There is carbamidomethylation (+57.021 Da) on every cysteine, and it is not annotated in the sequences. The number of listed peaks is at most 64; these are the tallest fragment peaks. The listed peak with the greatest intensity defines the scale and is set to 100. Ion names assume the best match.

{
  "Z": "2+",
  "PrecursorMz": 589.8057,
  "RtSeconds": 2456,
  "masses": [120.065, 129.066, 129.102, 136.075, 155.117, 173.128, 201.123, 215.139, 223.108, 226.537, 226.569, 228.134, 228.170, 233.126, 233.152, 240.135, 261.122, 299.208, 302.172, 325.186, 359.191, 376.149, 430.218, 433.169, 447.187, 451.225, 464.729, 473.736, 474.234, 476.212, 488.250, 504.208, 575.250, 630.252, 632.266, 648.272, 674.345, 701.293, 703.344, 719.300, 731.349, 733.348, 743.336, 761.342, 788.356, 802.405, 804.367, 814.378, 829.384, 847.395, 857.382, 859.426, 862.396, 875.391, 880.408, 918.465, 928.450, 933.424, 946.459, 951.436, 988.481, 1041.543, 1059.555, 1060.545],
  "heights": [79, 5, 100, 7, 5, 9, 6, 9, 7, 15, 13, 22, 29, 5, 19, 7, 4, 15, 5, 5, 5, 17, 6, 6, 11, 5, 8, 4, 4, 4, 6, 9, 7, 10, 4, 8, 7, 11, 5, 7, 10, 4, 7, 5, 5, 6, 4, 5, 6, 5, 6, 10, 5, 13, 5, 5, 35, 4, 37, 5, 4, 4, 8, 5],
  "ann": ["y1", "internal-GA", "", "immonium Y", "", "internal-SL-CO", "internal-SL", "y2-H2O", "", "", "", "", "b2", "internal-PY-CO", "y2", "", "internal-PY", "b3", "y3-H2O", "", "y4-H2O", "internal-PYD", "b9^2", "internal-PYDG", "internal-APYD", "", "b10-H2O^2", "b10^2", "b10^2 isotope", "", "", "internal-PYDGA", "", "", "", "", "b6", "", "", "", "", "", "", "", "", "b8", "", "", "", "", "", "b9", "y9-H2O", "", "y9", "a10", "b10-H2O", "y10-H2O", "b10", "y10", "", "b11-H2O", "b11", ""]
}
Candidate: VKAPYDGAGSLT
Confidence in the match: very high, 99%
Alternatives: none found
Intensity explained: 55% | Cleavages seen: 7 of 11 | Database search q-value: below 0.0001 | Source protein: Uncharacterized protein (Ferpe_1343, H9UD27) | Organism: Fervidobacterium pennivorans | Cleavage: one end was not made by the enzyme | Order not shown by the fragments: V1-K2, P4-D6, G7-A8

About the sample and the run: The sample was sourced from Fervidobacterium pennivorans DSM 9078. Sample details: strain: DSM 9078; genome: CP003260. Protease used: trypsin. The measurements were made on Orbitrap Exploris 480.